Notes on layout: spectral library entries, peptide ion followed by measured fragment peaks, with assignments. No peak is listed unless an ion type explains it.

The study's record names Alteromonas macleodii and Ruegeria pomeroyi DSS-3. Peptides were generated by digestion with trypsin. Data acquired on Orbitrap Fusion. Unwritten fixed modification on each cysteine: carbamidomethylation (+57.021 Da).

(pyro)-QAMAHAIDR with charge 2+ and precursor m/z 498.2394
- 155.081/4% [a2]
- 157.108/1% [y1-H2O]
- 157.133/3% [int AI-CO]
- 158.092/5% [y1-NH3]
- 175.088/2% [int AM-CO]
- 175.119/54% [y1]
- 181.108/12% [int AH-CO]
- 183.076/2% [b2]
- 185.128/2% [int AI]
- 203.084/1% [int AM]
- 209.103/21% [int AH]
- 273.119/11% [y2-NH3]
- 280.140/5% [int AHA]
- 286.121/2% [a3]
- 290.145/14% [y2]
- 300.156/1% [int AID]
- 306.166/58% [y5++]
- 314.116/44% [b3]
- 322.188/2% [int HAI]
- 340.143/3% [int MAH]
- 341.684/15% [y6++]
- 357.158/2% [a4]
- 385.152/2% [b4]
- 385.218/1% [y3-H2O]
- 386.204/2% [y3-NH3]
- 403.229/29% [y3]
- 407.205/6% [y7++]
- 437.213/5% [int HAID]
- 442.723/2% [y8++]
- 456.253/1% [y4-H2O]
- 457.239/3% [y4-NH3]
- 474.266/100% [y4]
- 489.229/2% [prec-H2O++]
- 494.217/24% [a5]
- 522.212/26% [b5]
- 565.253/2% [a6]
- 593.246/12% [b6]
- 594.304/2% [y5-NH3]
- 611.324/53% [y5]
- 665.335/1% [y6-NH3]
- 682.361/24% [y6]
- 706.333/3% [b7]
- 813.401/3% [y7]
- 821.359/5% [b8]
P(correct): 99%

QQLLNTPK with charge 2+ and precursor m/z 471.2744
- 221.128/9% [y4-H2O++]
- 226.154/20% [y2-H2O]
- 239.114/28% [b2-H2O]
- 240.097/44% [b2-NH3]
- 244.165/100% [y2]
- 327.202/13% [y3-H2O]
- 341.218/6% [int LLN]
- 345.213/21% [y3]
- 352.198/15% [b3-H2O]
- 353.180/18% [b3-NH3]
- 441.246/14% [y4-H2O]
- 442.232/7% [y4-NH3]
- 459.256/27% [y4]
- 462.270/38% [prec-H2O++]
- 465.283/9% [b4-H2O]
- 554.328/6% [y5-H2O]
- 572.340/41% [y5]
- 579.326/16% [b5-H2O]
- 680.370/7% [b6-H2O]
- 685.424/36% [y6]
- 795.437/19% [b7]
P(correct): 99%

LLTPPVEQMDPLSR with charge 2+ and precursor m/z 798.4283
- 158.092/2% [y1-NH3]
- 169.133/17% [int PV-CO]
- 171.113/16% [int TP-CO]
- 175.119/19% [y1]
- 181.097/7% [int TP-H2O]
- 183.112/4% [int LS-H2O]
- 183.149/8% [int PL-CO]
- 185.092/2% [int DP-CO]
- 195.112/2% [int PP]
- 197.128/12% [int PV]
- 199.108/6% [int TP]
- 199.180/22% [a2]
- 201.123/17% [int LS]
- 211.108/2% [int VE-H2O]
- 211.144/6% [int PL]
- 213.086/8% [int DP]
- 215.139/7% [int LT]
- 227.175/25% [b2]
- 229.118/15% [int VE]
- 230.113/2% [int EQ-CO]
- 245.126/2% [y2-NH3]
- 258.108/12% [int EQ]
- 262.151/8% [y2]
- 294.182/6% [int PPV]
- 310.212/5% [b3-H2O]
- 326.169/7% [int PVE]
- 328.223/7% [b3]
- 395.229/5% [int TPPV]
- 423.223/7% [int PPVE]
- 472.288/88% [y4]
- 577.784/2% [y10-NH3++]
- 586.294/14% [y10++]
- 634.818/100% [y11++]
- 718.354/8% [y6]
- 846.410/9% [y7]
- 975.454/19% [y8]
- 1074.526/8% [y9]
- 1171.579/31% [y10]
- 1268.629/27% [y11]
- 1369.667/5% [y12]
P(correct): 99%

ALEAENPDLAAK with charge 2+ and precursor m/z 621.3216
- 157.133/100% [a2]
- 173.092/7% [int EA-CO]
- 183.076/10% [int EA-H2O]
- 185.128/63% [b2]
- 200.139/2% [y2-H2O]
- 201.087/14% [int EA]
- 212.103/4% [int NP]
- 213.087/12% [int PD]
- 215.139/6% [int LE-CO]
- 218.150/11% [y2]
- 226.082/5% [int EN-H2O]
- 243.134/9% [int LE]
- 244.092/8% [int EN]
- 286.175/2% [a3]
- 289.187/18% [y3]
- 296.160/2% [b3-H2O]
- 300.153/1% [int DLA]
- 307.678/3% [y6++]
- 312.118/6% [int EAE-H2O]
- 314.170/21% [b3]
- 315.129/5% [int AEN]
- 326.170/12% [int PDL]
- 327.129/3% [int NPD]
- 330.129/3% [int EAE]
- 357.213/1% [a4]
- 385.208/5% [b4]
- 397.208/11% [int PDLA]
- 402.271/20% [y4]
- 440.210/3% [int NPDL]
- 444.169/2% [int EAEN]
- 456.170/2% [int ENPD]
- 468.245/7% [int PDLAA]
- 517.298/4% [y5]
- 596.341/3% [y6-H2O]
- 614.350/58% [y6]
- 710.383/1% [y7-H2O]
- 728.392/26% [y7]
- 823.351/2% [b8-NH3]
- 839.425/4% [y8-H2O]
- 840.401/5% [y8-NH3]
- 857.435/22% [y8]
- 928.472/36% [y9]
- 1039.504/8% [y10-H2O]
- 1057.514/30% [y10]
P(correct): 99%